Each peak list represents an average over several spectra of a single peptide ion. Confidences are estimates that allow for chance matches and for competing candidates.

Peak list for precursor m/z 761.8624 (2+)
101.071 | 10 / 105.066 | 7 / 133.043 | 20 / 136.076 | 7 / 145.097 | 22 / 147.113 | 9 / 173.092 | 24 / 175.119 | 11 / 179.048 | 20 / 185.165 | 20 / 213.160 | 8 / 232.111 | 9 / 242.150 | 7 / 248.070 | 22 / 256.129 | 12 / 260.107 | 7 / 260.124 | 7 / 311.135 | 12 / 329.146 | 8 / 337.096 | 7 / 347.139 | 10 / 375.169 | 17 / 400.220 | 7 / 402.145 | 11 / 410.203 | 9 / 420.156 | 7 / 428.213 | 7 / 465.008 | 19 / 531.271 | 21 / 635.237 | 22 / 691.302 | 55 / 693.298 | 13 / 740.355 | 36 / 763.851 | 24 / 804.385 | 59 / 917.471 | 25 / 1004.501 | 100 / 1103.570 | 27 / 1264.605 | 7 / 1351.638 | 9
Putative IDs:
- TASC[Carbamidomethyl]VSLLC[Carbamidomethyl]RPVC[Carbamidomethyl]	99%
Cleavages seen: 10 of 12 | Species: Homo sapiens | Stretches of unproven order: T1-A2, P11-V12
Peak labels:
101.071 | 10 "none" / 105.066 | 7 "none" / 133.043 | 20 "imm. C(cam)" / 136.076 | 7 "none" / 145.097 | 22 "a2+" / 147.113 | 9 "none" / 173.092 | 24 "b2+" / 175.119 | 11 "none" / 179.048 | 20 "y1+" / 185.165 | 20 "none" / 213.160 | 8 "none" / 232.111 | 9 "none" / 242.150 | 7 "none" / 248.070 | 22 "int SC[Carbamidomethyl]" / 256.129 | 12 "none" / 260.107 | 7 "y2-H2O+" / 260.124 | 7 "b3+" / 311.135 | 12 "none" / 329.146 | 8 "none" / 337.096 | 7 "none" / 347.139 | 10 "int SC[Carbamidomethyl]V" / 375.169 | 17 "y3+" / 400.220 | 7 "none" / 402.145 | 11 "b4-H2O+" / 410.203 | 9 "none" / 420.156 | 7 "b4+" / 428.213 | 7 "none" / 465.008 | 19 "none" / 531.271 | 21 "y4+" / 635.237 | 22 "none" / 691.302 | 55 "y5+" / 693.298 | 13 "none" / 740.355 | 36 "none" / 763.851 | 24 "none" / 804.385 | 59 "y6+" / 917.471 | 25 "y7+" / 1004.501 | 100 "y8+" / 1103.570 | 27 "y9+" / 1264.605 | 7 "none" / 1351.638 | 9 "none"

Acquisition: The sample under study is from Homo sapiens. Tandem mass spectra were obtained by HCD.